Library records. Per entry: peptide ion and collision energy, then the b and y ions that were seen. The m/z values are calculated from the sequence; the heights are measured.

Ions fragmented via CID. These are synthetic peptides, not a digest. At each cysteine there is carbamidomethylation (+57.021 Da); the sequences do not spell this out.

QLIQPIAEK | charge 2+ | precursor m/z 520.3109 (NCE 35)
242.1499, 21% b2
347.1925, 7% y3
355.2340, 11% b3
399.7396, 11% y7^2
557.3293, 100% y5
685.3879, 29% y6
798.4720, 21% y7

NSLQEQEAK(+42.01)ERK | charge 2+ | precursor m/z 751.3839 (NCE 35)
303.2139, 28% y2
315.1663, 21% b3
432.2565, 16% y3
443.2249, 8% b4
465.7538, 1% y7^2
530.2751, 5% y8^2
535.7593, 3% b9^2
572.2675, 25% b5
594.3044, 30% y9^2
600.2806, 1% b10^2
602.3621, 48% y4
650.8464, 75% y10^2
673.3992, 77% y5
678.3311, 13% b11^2
694.3624, 43% y11^2
700.3260, 12% b6
802.4418, 69% y6
829.3687, 17% b7
900.4058, 3% b8
930.5003, 83% y7
1059.5430, 100% y8
1070.5112, 9% b9
1187.6014, 51% y9
1199.5538, 12% b10
1300.6855, 10% y10
1355.6550, 12% b11
1387.7175, 1% y11

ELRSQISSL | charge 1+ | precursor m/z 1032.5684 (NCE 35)
399.2350, 6% b3
486.2671, 3% b4
614.3256, 4% b5
634.3406, 2% y6
727.4097, 3% b6
790.4418, 15% y7
814.4418, 3% b7
901.4738, 30% b8
903.5258, 100% y8

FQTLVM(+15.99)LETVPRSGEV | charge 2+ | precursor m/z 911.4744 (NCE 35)
547.2834, 2% y5
589.3344, 2% b5
644.3362, 100% y6
736.3698, 2% b6
743.4046, 11% y7
844.4523, 15% y8
849.4539, 3% b7
852.9349, 5% b15^2
973.4949, 9% y9
978.4965, 4% b8
1079.5442, 5% b9
1086.5790, 6% y10
1178.6125, 21% b10
1233.6144, 12% y11
1332.6827, 5% y12
1445.7668, 2% y13
1546.8146, 3% y14

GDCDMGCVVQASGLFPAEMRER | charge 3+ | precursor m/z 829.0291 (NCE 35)
333.0863, 2% b3
444.7214, 6% y7^2
448.1133, 2% b4
518.2557, 8% y8^2
574.7977, 2% y9^2
579.1537, 10% b5
591.3032, 2% y4
603.3084, 7% y10^2
636.1752, 3% b6
646.8244, 8% y11^2
682.3430, 13% y12^2
720.3458, 3% y5
746.3723, 23% y13^2
791.3829, 5% y6
796.2059, 40% b7
845.4407, 13% y15^2
895.2743, 4% b8
925.4560, 21% y16^2
953.9667, 100% y17^2
994.3427, 5% b9
1019.4870, 32% y18^2
1035.5040, 2% y8
1077.0005, 37% y19^2
1091.4629, 1% b20^2
1122.4012, 4% b10
1155.9841, 2% b21^2
1157.0157, 4% y20^2
1193.4384, 2% b11
1280.4705, 1% b12
1450.5759, 1% b14

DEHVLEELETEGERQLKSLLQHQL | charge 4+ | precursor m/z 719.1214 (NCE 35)
260.1605, 4% y2
382.1357, 21% b3
397.2194, 7% y3
455.2771, 7% y11^3
481.2041, 18% b4
483.7902, 4% y8^2
517.2985, 7% y13^3
525.2780, 4% y4
556.2567, 2% b14^3
594.2882, 23% b5
637.0095, 5% y16^3
638.3621, 11% y5
662.7988, 4% b11^2
674.7041, 5% y17^3
679.3359, 14% b17^3
682.4120, 12% y11^2
691.3095, 32% b12^2
708.3466, 7% b18^3
723.3308, 4% b6
746.0413, 4% b19^3
746.9333, 4% y12^2
751.4461, 7% y6
755.8308, 5% b13^2
760.7325, 16% y19^3
775.4441, 18% y13^2
798.4272, 63% y20^3
826.4221, 21% b21^3
831.4500, 39% y21^3
833.8814, 11% b14^2
838.4781, 18% y7
839.9654, 16% y14^2
852.3734, 16% b7
872.1085, 100% b22^3
877.1363, 21% y22^3
890.4892, 18% y15^2
897.9106, 21% b15^2
914.7946, 4% b23^3
955.0105, 25% y16^2
965.4575, 9% b8
966.5731, 7% y8
1011.5526, 12% y17^2
1018.5002, 4% b17^2
1076.0739, 7% y18^2
1094.5000, 7% b9
1118.5582, 4% b19^2
1140.5951, 5% y19^2

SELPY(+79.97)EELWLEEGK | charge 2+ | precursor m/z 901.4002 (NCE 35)
462.2195, 3% y4
575.3035, 5% y5
670.2484, 2% b5
736.8209, 100% y11^2
761.3828, 7% y6
793.3629, 33% y12^2
799.2910, 1% b6
874.4669, 14% y7
928.3336, 2% b7
1003.5095, 2% y8
1041.4176, 4% b8
1132.5521, 1% y9
1227.4969, 3% b9
1340.5811, 2% b10
1375.5818, 3% y10
1469.6237, 2% b11
1472.6345, 6% y11

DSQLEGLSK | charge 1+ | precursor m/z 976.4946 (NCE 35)
331.1248, 4% b3
347.2289, 4% y3
404.2504, 42% y4
444.2089, 7% b4
533.2930, 27% y5
573.2515, 6% b5
630.2729, 19% b6
646.3770, 24% y6
743.3570, 30% b7
774.4356, 5% y7
830.3890, 16% b8
861.4677, 100% y8

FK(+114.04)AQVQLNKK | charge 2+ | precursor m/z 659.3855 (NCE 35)
275.2078, 4% y2
315.7003, 1% y5^2
389.2507, 8% y3
390.2136, 23% b2
429.2638, 1% y7^2
461.2507, 14% b3
464.7823, 3% y8^2
502.3347, 17% y4
522.2853, 2% b8^2
585.8513, 18% y9^2
589.3093, 7% b4
630.3933, 31% y5
688.3777, 13% b5
729.4617, 18% y6
816.4363, 10% b6
857.5203, 18% y7
928.5574, 100% y8
929.5203, 39% b7
1043.5632, 9% b8
1170.6953, 1% y9
1171.6582, 8% b9